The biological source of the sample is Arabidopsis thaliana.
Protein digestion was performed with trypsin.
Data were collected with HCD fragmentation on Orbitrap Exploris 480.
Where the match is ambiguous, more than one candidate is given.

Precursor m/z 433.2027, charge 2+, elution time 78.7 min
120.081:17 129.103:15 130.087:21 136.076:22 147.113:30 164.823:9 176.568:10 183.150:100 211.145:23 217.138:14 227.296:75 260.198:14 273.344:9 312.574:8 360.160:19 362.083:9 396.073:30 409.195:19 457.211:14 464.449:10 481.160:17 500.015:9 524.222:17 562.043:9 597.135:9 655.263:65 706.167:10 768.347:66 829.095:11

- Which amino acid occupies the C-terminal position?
  Lysine, written K.

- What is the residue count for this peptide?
  7 residues in total.

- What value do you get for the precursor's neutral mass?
  In daltons, 864.391, from (m/z − 1.00728) × 2.

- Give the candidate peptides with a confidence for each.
  - PLMDC[Methylthio]LK [99%]

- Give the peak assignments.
  y1: 147.113
y2: 260.198
y3: 409.195
y4: 524.222
y5: 655.263
y6: 768.347
b2: 211.145
b4: 457.211
y1-H2O: 129.103
y1-NH3: 130.087
a2: 183.150
int LMD: 360.160
int MDC[Methylthio]: 396.073

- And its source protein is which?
  Phenylalanine ammonia-lyase 2 (PAL2, P45724), residues 701 to 707; it is shared, with other genes numbering 2.